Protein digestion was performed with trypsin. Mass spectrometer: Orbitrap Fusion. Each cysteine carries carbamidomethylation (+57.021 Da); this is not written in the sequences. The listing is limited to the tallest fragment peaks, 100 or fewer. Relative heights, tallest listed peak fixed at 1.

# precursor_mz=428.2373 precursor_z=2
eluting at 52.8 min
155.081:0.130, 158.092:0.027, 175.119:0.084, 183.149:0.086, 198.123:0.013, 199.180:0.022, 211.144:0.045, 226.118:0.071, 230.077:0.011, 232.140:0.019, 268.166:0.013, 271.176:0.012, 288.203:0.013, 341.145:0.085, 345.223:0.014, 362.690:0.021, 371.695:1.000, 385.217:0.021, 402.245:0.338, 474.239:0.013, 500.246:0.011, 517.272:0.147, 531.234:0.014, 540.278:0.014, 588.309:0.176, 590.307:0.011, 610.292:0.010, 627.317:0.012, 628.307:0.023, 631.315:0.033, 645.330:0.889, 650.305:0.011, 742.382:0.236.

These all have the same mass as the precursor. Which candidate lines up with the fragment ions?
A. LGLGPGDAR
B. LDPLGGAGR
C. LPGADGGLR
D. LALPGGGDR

The answer is C.

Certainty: 0.99
Peaks accounted for: int PG = 155.081, y(1)-NH3 = 158.092, y(1) = 175.119, a(2) = 183.149, b(2) = 211.144, int PGA = 226.118, int DGG = 230.077, b(3) = 268.166, y(2)-NH3 = 271.176, y(2) = 288.203, int PGAD = 341.145, y(3) = 345.223, y(8)-H2O^2 = 362.690, y(8)^2 = 371.695, y(4)-NH3 = 385.217, y(4) = 402.245, y(5)-NH3 = 500.246, y(5) = 517.272, y(6) = 588.309, y(7)-H2O = 627.317, y(7)-NH3 = 628.307, y(7) = 645.330, y(8) = 742.382